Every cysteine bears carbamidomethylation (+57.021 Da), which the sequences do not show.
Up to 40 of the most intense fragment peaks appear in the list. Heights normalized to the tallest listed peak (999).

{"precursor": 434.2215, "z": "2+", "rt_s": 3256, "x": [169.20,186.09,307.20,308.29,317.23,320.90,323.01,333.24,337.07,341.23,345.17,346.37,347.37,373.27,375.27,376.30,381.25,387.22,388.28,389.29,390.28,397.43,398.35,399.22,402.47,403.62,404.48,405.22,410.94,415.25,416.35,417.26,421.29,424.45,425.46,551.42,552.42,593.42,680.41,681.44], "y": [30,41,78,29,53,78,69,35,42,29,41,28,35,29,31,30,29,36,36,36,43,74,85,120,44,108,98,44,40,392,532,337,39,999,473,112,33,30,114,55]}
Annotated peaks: 317.23 [y3+ +IGK] | 551.42 [b4+] | 552.42 [b4+ M+1]
Suggested sequence: WYNSIGK
Estimated probability: 85%
Other contenders: another sequence or form (prob. 15%)
Modifications: none | Precursor error: -0.2 ppm | Taxon: Homo sapiens | Measured neutral mass: 866.428 Da | Order taken from the database: W1-S4, I5-K7

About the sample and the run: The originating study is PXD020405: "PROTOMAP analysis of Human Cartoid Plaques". Source species: Homo sapiens. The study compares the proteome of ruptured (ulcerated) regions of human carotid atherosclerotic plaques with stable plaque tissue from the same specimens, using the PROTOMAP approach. Recorded for this sample: material: carotid atherosclerotic plaque tissue; clinical group: carotid atherosclerosis; method: SDS-PAGE in-gel tryptic digest, label-free LC-MS/MS; fraction: gel band 6. Proteins were cut into peptides with trypsin. Fragmentation | CID. Fragment m/z values are accurate only to about 0.5.